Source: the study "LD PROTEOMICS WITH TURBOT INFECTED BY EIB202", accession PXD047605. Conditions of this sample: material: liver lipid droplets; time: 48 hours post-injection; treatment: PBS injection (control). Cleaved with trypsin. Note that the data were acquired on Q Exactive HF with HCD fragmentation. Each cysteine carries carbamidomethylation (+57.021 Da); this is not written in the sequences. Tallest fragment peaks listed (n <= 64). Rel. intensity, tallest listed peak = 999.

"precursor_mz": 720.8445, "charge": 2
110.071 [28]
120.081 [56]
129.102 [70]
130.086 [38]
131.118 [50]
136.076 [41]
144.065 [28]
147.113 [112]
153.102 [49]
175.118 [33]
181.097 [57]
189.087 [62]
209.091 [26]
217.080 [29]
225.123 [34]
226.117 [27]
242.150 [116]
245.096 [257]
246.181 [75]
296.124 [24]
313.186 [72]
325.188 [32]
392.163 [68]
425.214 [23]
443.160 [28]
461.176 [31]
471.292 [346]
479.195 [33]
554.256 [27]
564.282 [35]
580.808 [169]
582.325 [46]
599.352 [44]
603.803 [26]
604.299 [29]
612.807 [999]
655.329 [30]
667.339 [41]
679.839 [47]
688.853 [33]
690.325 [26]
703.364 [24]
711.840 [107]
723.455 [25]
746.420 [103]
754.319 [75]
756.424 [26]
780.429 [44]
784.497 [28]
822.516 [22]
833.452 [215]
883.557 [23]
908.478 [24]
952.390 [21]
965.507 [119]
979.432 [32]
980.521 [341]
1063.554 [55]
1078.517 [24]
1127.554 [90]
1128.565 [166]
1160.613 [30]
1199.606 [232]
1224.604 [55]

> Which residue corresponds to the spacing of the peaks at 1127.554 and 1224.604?
With a residue mass of 97.053, proline (P) matches the gap of 97.050.

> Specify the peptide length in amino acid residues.
Its length is 13 residues.

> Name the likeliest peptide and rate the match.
{"DTPM[+15.9949]FSFQPGAVK": "almost certain"}

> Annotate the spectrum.
* 120.081 = imm(F)
* 129.102 = y1-H2O
* 130.086 = y1-NH3
* 147.113 = y1
* 189.087 = a2
* 217.080 = b2
* 226.117 = internal QP
* 245.096 = internal PM[+15.9949]
* 246.181 = y2
* 296.124 = b3-H2O
* 325.188 = internal PGAV
* 392.163 = internal PM[+15.9949]F
* 443.160 = b4-H2O
* 471.292 = y5
* 479.195 = internal PM[+15.9949]FS
* 564.282 = y10²⁺
* 580.808 = y11-CH4SO²⁺
* 582.325 = y6-NH3
* 599.352 = y6
* 603.803 = y11-H2O²⁺
* 604.299 = y11-NH3²⁺
* 612.807 = y11²⁺
* 711.840 = precursor-H2O²⁺
* 746.420 = y7
* 754.319 = internal PM[+15.9949]FSFQ
* 833.452 = y8
* 952.390 = b8-H2O
* 980.521 = y9
* 1063.554 = y10-CH4SO
* 1127.554 = y10
* 1160.613 = y11-CH4SO
* 1224.604 = y11
Likely co-fragmented peptide: IQAYGQLLESYR (2+, m/z 720.88): y1 175.118, b2 242.150, b3 313.186, y3 425.214, y4 554.256, y5 667.339, y6 780.429, y7 908.478, y8 965.507, y9 1128.565, y10 1199.606